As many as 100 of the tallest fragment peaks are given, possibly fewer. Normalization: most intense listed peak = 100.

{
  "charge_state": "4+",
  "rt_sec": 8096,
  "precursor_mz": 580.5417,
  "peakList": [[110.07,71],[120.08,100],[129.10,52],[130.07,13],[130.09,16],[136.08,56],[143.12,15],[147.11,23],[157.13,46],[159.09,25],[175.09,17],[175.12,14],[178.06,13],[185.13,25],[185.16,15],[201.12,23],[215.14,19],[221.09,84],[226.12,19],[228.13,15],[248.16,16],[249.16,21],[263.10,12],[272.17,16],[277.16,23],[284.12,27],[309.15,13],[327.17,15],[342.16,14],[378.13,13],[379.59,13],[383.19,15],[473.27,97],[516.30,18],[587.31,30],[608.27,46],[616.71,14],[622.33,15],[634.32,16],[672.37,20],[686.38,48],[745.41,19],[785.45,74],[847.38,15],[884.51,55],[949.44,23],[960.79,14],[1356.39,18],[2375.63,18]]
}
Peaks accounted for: 147.11 is y1 +K; 248.16 is y2 +T; 473.27 is y4 +PQ; 587.31 is y5 +N; 686.38 is y6 +V; 785.45 is y7 +V; 884.51 is y8 +V; 342.16 is b3 +GHF; 847.38 is b8; 129.10 is y1-H2O; 130.09 is y1-NH3; 228.13 is y4-H2O++; 215.14 is internal TL; 226.12 is internal PQ; 327.17 is internal PQT; 110.07 is immonium H; 120.08 is immonium F
Putative IDs:
1) GHFEAFGTLTDC[+57.0215]VVVVNPQTK (confidence 90%)
Mods: carbamidomethylation on C12 | Elemental formula: C103H159N27O32S | Calculated monoisotopic mass: 2318.1365 Da | Error: +0.5 ppm | Explained intensity: 49% | Cleavages seen: 9 of 20 | Taxon: Homo sapiens | Observed mass: 2318.138 Da

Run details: The sample was prepared from Homo sapiens. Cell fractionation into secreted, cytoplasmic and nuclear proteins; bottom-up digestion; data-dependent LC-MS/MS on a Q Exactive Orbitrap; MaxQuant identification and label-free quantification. Recorded for this sample: strain: primary human umbilical vein endothelial cells (HUVEC); material: cells; extract: nuclear protein fraction; treatment: untreated control; method: Q Exactive, data-dependent label-free. Proteins were subjected to digestion with trypsin. The spectra were recorded with HCD fragmentation.